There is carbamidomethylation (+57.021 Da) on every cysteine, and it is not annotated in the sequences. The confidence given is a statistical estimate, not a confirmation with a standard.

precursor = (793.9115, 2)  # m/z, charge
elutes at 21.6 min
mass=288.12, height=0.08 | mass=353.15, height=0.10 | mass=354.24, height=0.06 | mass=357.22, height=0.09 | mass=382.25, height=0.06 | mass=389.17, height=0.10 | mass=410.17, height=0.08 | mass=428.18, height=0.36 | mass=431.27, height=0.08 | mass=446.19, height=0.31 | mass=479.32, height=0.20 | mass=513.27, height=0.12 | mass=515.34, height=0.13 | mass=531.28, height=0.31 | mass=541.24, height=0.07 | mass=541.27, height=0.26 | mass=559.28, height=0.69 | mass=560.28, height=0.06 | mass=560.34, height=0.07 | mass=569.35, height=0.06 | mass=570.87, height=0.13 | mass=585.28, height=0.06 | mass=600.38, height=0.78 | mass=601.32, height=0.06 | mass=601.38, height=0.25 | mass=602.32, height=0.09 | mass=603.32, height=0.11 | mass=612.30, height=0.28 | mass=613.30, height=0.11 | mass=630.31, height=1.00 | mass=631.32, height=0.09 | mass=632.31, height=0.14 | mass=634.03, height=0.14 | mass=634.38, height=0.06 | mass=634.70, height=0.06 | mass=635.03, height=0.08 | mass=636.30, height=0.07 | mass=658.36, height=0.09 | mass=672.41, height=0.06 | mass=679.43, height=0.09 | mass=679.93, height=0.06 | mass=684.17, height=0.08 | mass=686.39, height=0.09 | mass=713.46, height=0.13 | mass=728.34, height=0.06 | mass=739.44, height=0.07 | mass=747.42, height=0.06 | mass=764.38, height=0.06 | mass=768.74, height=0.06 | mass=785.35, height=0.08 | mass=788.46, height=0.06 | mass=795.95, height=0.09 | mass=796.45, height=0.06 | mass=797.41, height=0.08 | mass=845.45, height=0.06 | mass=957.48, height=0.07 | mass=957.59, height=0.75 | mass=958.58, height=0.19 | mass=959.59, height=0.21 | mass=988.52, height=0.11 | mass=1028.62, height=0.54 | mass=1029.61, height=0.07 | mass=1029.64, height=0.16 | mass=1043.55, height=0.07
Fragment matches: 600.38 (y5) | 713.46 (y6) | 957.59 (y8) | 479.32 (y8^2) | 1028.62 (y9) | 288.12 (b3) | 389.17 (b4) | 446.19 (b5) | 559.28 (b6) | 630.31 (b7) | 428.18 (b5-H2O) | 541.27 (b6-H2O) | 612.30 (b7-H2O) | 531.28 (a6) | 560.28 (b6 13C) | 601.32 (y5 13C) | 631.32 (b7 13C) | 958.58 (y8 13C) | 1029.61 (y9 13C)
First choice: DN[Deamidated]GTGIAPFLPNTIR (very likely, 85%)
PTMs: deamidation on N2
Chemical formula: C70H111N19O23
Monoisotopic mass: 1585.8100 Da
Matched intensity: 61%
Backbone bonds with an ion: 7 of 14
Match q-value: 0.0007
From protein: Lysophosphatidic acid:oleoyl-CoA acyltransferase 1 (LOA1, Q06508)
Position in protein: 9-23
Species: Saccharomyces cerevisiae
Precursor neutral mass: 1585.808 Da
Order taken from the database: D1-G3, P8-F9, P11-R15

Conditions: Source organism: Saccharomyces cerevisiae. Protein cleavage by trypsin. Fragment tolerance: 0.5 m/z.